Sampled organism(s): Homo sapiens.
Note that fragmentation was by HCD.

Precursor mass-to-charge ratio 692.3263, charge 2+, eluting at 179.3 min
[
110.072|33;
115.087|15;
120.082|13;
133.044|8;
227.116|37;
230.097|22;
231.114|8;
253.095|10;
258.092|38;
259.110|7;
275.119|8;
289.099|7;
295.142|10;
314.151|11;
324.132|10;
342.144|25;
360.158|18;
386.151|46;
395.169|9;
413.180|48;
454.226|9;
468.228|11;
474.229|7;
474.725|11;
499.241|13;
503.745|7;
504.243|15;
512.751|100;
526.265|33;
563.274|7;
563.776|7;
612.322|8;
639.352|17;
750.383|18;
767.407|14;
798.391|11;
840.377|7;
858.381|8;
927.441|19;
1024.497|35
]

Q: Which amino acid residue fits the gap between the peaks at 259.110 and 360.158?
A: The interval measures 101.048 and matches threonine (T), residue mass 101.048.

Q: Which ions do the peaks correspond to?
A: 227.116 is y(2)+ +HA; 342.144 is y(3)+ +D; 413.180 is y(4)+ +A; 526.265 is y(5)+ +L; 639.352 is y(6)+ +L; 767.407 is y(7)+ +Q; 927.441 is y(8)+ +C(+57.02); 1024.497 is y(9)+ +P; 512.751 is y(9)++; 563.274 is y(10)++ +T; 259.110 is b(2)+ +(-17.03)-QF; 360.158 is b(3)+ +T; 858.381 is b(7)+; 324.132 is y(3)-H2O+; 395.169 is y(4)-H2O+; 750.383 is y(7)-NH3+; 503.745 is y(9)-H2O++; 504.243 is y(9)-NH3++; 840.377 is b(7)-H2O+; 231.114 is a(2)+; 230.097 is internal-PC(+57.02)-CO; 253.095 is internal-DH; 258.092 is internal-PC(+57.02); 289.099 is internal-C(+57.02)Q; 386.151 is internal-PC(+57.02)Q; 612.322 is internal-PC(+57.02)QLL; 110.072 is imm H; 120.082 is imm F; 133.044 is imm C(cam); 563.776 is y(10)++ isotope

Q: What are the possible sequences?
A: {"(-17.03)-QFTPC(+57.02)QLLADHA": "99%"}